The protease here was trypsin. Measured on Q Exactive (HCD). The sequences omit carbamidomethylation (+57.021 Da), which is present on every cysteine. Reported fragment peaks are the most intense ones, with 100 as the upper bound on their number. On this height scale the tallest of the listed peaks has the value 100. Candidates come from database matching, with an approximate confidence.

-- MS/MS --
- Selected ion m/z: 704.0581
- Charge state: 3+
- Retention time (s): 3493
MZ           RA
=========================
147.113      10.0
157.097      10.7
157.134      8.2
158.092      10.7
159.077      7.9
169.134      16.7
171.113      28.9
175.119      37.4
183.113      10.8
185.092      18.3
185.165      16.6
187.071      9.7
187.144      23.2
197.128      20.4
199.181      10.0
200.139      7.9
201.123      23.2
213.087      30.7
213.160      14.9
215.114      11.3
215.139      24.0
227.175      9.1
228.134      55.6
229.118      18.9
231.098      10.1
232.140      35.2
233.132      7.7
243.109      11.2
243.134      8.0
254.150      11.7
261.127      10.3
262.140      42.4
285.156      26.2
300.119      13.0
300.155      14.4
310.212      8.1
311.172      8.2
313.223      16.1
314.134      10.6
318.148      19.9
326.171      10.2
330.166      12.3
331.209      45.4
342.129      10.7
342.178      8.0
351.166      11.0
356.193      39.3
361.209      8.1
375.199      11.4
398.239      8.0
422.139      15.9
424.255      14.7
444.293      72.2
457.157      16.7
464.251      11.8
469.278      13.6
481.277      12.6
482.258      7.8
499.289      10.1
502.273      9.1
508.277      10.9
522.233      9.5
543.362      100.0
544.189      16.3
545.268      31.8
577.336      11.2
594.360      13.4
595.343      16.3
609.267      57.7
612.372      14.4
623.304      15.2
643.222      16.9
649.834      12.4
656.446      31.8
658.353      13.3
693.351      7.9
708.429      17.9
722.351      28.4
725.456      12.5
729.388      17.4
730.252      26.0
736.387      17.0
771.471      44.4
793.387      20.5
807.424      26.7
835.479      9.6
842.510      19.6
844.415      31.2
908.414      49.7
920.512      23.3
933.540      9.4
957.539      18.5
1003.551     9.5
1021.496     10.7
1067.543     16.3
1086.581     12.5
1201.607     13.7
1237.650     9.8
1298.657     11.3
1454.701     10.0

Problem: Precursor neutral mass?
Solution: 2109.152 Da, which is the difference m/z − 1.00728 multiplied by 3.

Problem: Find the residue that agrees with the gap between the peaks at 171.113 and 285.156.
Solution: Taking the difference yields 114.043, in agreement with asparagine (N), residue mass 114.043.

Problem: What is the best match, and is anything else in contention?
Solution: LGNLTLISPDEDADIVLVGR
Match probability: 90%

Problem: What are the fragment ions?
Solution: 175.119 is y1; 232.140 is y2; 331.209 is y3; 444.293 is y4; 543.362 is y5; 656.446 is y6; 771.471 is y7; 842.510 is y8; 957.539 is y9; 1086.581 is y10; 1201.607 is y11; 1298.657 is y12; 649.834 is y12(2+); 693.351 is y13(2+); 171.113 is b2; 285.156 is b3; 398.239 is b4; 499.289 is b5; 612.372 is b6; 725.456 is b7; 1454.701 is b14; 158.092 is y1-NH3; 215.114 is y2-NH3; 481.277 is b5-H2O; 482.258 is b5-NH3; 594.360 is b6-H2O; 595.343 is b6-NH3; 708.429 is b7-NH3; 300.119 is internal SPD; 300.155 is internal ADI; 342.129 is internal PDE; 457.157 is internal PDED; 643.222 is internal PDEDAD